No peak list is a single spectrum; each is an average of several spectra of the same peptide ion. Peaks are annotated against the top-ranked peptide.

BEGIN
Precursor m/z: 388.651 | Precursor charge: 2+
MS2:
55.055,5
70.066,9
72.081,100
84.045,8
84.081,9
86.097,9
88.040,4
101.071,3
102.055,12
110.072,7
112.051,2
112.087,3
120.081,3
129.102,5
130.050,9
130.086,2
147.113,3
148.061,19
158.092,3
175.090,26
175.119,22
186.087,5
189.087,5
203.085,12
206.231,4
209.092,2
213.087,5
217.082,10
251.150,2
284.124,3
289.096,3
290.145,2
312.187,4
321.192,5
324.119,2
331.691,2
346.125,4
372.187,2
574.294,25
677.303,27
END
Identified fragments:
* 148.061 = y1
* 102.055 = imm E
* 217.082 = b2
* 130.050 = y1-H2O
* 70.066 = imm P
* 84.045 = imm E-H2O
* 189.087 = a2
* 346.125 = b3
* 88.040 = imm D
First choice: SEEPDAE (prob. 0.90)
Modifications: none; Monoisotopic mass: 775.2872 Da; Intensity explained: 21%; Source protein: Glutaredoxin 4 (grxD, P0AC69); Location: 109-115; Protein's organism: Escherichia coli

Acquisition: The origin of the sample is Escherichia coli. Ion dissociation was performed by HCD.